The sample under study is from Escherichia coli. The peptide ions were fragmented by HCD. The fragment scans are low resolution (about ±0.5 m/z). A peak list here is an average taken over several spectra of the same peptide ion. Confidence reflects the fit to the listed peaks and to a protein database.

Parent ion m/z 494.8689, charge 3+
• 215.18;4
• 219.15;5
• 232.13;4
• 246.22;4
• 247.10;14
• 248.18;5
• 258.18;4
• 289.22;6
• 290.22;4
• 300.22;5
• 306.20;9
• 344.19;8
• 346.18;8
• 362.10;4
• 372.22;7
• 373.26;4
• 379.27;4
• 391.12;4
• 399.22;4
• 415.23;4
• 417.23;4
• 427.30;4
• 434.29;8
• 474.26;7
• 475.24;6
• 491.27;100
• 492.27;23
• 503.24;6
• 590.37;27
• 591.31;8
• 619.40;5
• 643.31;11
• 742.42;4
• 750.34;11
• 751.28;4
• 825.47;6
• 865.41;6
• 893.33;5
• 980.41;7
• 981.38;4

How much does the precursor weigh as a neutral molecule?
Using (m/z − 1.00728) × 3, the mass is 1481.585 Da.

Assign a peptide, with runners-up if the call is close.
1. GGAWMDDC(+57.02)VGQMR: 99%

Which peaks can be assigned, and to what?
246.22 y4^2; 306.20 y2; 344.19 a4; 372.22 b4; 417.23 y3-NH3; 434.29 y3; 474.26 y4-NH3; 491.27 y4; 492.27 y4 isotope; 503.24 b5; 590.37 y5; 591.31 y5 isotope; 750.34 y6; 751.28 y6 isotope; 865.41 y7; 893.33 b8; 980.41 y8; 981.38 y8 isotope

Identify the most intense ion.
The ion y4 accounts for m/z 491.27: the last 4 residues (GQMR), charge 1+.

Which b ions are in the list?
b4, b5 and b8.

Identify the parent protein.
Oligopeptidase A (prlC, P27298), residues 419 to 431.